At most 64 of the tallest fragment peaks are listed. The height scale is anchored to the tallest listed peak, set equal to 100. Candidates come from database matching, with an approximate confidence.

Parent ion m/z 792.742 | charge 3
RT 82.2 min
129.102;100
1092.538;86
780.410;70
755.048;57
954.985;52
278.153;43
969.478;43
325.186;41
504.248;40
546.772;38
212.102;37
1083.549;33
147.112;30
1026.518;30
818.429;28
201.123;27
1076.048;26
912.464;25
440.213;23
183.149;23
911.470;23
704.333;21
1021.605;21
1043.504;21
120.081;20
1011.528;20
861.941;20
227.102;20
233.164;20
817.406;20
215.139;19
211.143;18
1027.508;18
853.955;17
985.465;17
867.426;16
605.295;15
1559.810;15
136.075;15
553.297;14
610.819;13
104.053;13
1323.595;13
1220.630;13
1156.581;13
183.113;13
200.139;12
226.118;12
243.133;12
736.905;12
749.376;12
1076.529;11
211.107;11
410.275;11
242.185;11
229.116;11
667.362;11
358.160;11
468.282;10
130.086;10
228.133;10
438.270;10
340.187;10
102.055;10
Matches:
1. LPNLDTYPEIKPQYVTPEMK (prob. 98%)
Mods: none
Chemical formula: C109H170N24O33S
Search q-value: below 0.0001
Neutral mass: 2375.204 Da
Order taken from the database: P8-E9, P12-Q13, Y14-V15, P17-E18
Fragment assignments: y1 at 147.112, y2 at 278.153, y4 at 504.248, y5 at 605.295, y7 at 867.426, y9 at 1092.538, y9²⁺ at 546.772, y10 at 1220.630, y10²⁺ at 610.819, y11²⁺ at 667.362, y13 at 1559.810, y13²⁺ at 780.410, y14²⁺ at 861.941, y15²⁺ at 912.464, y17²⁺ at 1026.518, y18²⁺ at 1083.549, y19³⁺ at 755.048, b2 at 211.143, b3 at 325.186, b4 at 438.270, b5 at 553.297, b7 at 817.406, b9 at 1043.504, b10 at 1156.581, y1-H2O at 129.102, y1-NH3 at 130.086, a2 at 183.149, a4 at 410.275, internal VT-H2O at 183.113, internal NL-CO at 200.139, internal VT at 201.123, internal PN at 212.102, internal EI-CO at 215.139, internal PQ at 226.118, internal PE at 227.102, internal NL at 228.133, internal LD at 229.116, internal IK at 242.185, internal EI at 243.133, internal PEI at 340.187, internal PNLD at 440.213, internal PEIK at 468.282, imm. E at 102.055, imm. M at 104.053, imm. Y at 136.075

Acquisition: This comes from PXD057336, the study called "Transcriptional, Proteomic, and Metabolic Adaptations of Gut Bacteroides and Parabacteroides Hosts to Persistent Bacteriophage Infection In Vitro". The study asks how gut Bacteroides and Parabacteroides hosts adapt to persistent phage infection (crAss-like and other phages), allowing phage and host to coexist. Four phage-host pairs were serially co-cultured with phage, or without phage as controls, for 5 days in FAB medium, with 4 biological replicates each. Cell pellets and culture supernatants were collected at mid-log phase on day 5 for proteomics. Proteolytic enzyme: trypsin. Measured on Orbitrap Exploris 480 (HCD).